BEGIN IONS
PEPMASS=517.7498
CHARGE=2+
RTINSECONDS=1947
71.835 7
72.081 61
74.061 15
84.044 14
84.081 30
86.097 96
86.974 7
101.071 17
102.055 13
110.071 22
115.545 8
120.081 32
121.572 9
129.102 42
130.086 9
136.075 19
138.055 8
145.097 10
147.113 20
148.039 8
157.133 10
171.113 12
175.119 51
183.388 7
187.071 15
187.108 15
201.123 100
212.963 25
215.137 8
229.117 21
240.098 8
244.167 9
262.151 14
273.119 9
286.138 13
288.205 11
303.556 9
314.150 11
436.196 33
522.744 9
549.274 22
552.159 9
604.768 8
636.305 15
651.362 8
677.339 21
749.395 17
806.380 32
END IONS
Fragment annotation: 84.04 [immonium E-H2O] | 86.10 [immonium L/I] | 101.07 [immonium Q] | 102.06 [immonium E] | 175.12 [y(1)+] | 201.12 [a(2)+] | 229.12 [b(2)+] | 262.15 [y(2)+] | 436.20 [y(3)+] | 549.27 [y(4)+] | 677.34 [y(5)+] | 806.38 [y(6)+]
Best match: DIEQIC[Propionamide]SR (0.99)
Modified residues: propionamide on C6 | Elemental formula: C41H71N13O16S | Monoisotopic mass: 1033.4862 Da | Error: -1.2 ppm | Intensity explained: 45% | Cleavages seen: 6 of 7 | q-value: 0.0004 | Protein: Xaa-Pro aminopeptidase 3 (XPNPEP3, A0AAA9SIA3) | Residues: 498-505 | Order not fixed by the main ion series: D1-I2

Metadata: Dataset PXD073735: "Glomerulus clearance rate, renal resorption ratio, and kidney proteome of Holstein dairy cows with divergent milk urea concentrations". Species: Bos taurus. Experimental condition: strain: German Holstein; material: kidney cortex and medulla; medium: total mixed ration, 15% crude protein. The digesting enzyme was trypsin. Mass spectrometer: Q Exactive HF.